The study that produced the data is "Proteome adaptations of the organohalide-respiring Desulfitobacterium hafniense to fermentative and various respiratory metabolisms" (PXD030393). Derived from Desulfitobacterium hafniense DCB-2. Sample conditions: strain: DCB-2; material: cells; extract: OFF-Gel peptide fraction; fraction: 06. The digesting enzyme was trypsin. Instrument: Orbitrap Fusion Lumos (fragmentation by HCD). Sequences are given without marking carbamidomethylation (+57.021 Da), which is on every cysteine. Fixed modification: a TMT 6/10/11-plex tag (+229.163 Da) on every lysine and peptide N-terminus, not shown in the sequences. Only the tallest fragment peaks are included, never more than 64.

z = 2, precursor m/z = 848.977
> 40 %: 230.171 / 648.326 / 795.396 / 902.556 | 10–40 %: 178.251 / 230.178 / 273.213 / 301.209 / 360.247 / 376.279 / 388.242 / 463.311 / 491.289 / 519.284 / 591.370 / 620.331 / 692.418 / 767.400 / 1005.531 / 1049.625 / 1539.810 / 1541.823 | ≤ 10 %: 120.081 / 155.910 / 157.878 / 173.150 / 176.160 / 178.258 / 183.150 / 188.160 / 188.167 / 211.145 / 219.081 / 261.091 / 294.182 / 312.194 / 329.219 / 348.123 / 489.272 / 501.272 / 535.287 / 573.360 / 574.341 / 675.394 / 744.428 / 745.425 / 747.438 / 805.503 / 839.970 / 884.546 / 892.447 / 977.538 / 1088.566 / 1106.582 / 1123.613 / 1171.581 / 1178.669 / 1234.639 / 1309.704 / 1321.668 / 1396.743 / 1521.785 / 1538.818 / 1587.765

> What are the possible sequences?
ASMEFPLTQSK [0.99]

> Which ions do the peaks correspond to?
- 120.08: Imm-F
- 183.15: int. PL-CO
- 211.15: int. PL
- 219.08: int. SM
- 230.17: tag ion
- 261.09: int. ME
- 273.21: a1+
- 294.18: int. PLT-H2O
- 301.21: b1+
- 312.19: int. PLT
- 348.12: int. SME
- 360.25: a2+
- 376.28: y1+
- 388.24: b2+
- 463.31: y2+
- 491.29: a3+
- 501.27: b3-H2O+
- 519.28: b3+
- 573.36: y3-H2O+
- 574.34: y3-NH3+
- 591.37: y3+
- 620.33: a4+
- 648.33: b4+
- 675.39: y4-NH3+
- 692.42: y4+
- 767.40: a5+
- 795.40: b5+
- 805.50: y5+
- 839.97: parent-H2O++
- 884.55: y6-H2O+
- 892.45: b6+
- 902.56: y6+
- 977.54: a7+
- 1005.53: b7+
- 1049.63: y7+
- 1088.57: b8-H2O+
- 1106.58: b8+
- 1178.67: y8+
- 1234.64: b9+
- 1309.70: y9+
- 1321.67: b10+
- 1396.74: y10+

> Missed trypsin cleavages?
Zero missed sites.

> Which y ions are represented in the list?
y1, y2, y3, y4, y5, y6, y7, y8, y9 and y10.

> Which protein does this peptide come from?
Urocanate reductase (Dhaf_4309, B8FUP4), residues 399 to 409.